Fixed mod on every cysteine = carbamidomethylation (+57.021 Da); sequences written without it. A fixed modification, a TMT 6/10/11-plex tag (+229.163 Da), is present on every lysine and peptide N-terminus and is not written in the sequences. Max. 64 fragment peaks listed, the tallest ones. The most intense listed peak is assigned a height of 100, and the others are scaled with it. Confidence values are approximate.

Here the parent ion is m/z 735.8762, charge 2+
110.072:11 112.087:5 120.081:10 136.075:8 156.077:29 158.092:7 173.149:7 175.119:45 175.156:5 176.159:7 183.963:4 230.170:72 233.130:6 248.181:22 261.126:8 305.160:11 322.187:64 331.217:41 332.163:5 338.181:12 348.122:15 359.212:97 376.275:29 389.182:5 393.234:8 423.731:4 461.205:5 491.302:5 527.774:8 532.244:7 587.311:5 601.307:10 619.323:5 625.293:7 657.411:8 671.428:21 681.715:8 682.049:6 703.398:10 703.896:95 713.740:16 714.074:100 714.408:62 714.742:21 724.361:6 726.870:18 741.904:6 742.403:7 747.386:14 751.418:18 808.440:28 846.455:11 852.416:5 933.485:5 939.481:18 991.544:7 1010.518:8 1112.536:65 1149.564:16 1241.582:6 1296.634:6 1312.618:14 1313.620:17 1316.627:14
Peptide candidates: {"EPYQVSSEFR": "99%"}
PTMs: only the fixed ones; Calculated mass: 1469.7353 Da; Precursor mass error: +1.7 ppm; Cleavages seen: 7 of 9; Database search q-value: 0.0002
Matched peaks:
110.072 11 n/a
112.087 5 R-17 immonium
120.081 10 F immonium
136.075 8 Y immonium
156.077 29 n/a
158.092 7 y1-17
173.149 7 n/a
175.119 45 y1
175.156 5 n/a
176.159 7 n/a
183.963 4 n/a
230.170 72 tag ion
233.130 6 n/a
248.181 22 n/a
261.126 8 n/a
305.160 11 y2-17
322.187 64 y2
331.217 41 a1
332.163 5 n/a
338.181 12 n/a
348.122 15 n/a
359.212 97 b1
376.275 29 n/a
389.182 5 internal PYQ
393.234 8 n/a
423.731 4 n/a
461.205 5 n/a
491.302 5 n/a
527.774 8 n/a
532.244 7 n/a
587.311 5 n/a
601.307 10 n/a
619.323 5 b3
625.293 7 y5
657.411 8 n/a
671.428 21 n/a
681.715 8 n/a
682.049 6 n/a
703.398 10 n/a
703.896 95 n/a
713.740 16 n/a
714.074 100 n/a
714.408 62 n/a
714.742 21 n/a
724.361 6 y6
726.870 18 prec-18(2+)
741.904 6 n/a
742.403 7 n/a
747.386 14 b4
751.418 18 n/a
808.440 28 n/a
846.455 11 b5
852.416 5 y7
933.485 5 b6
939.481 18 n/a
991.544 7 n/a
1010.518 8 n/a
1112.536 65 y9
1149.564 16 b8
1241.582 6 n/a
1296.634 6 b9
1312.618 14 n/a
1313.620 17 n/a
1316.627 14 n/a

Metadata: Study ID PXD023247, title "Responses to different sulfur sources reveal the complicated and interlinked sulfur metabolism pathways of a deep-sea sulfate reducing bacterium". Sample organism: Oceanidesulfovibrio marinus. Sample details: run type: fraction series; strain: CS1; material: cells. Digestion protease: trypsin. Fragmentation by HCD; spectra measured on Q Exactive Plus.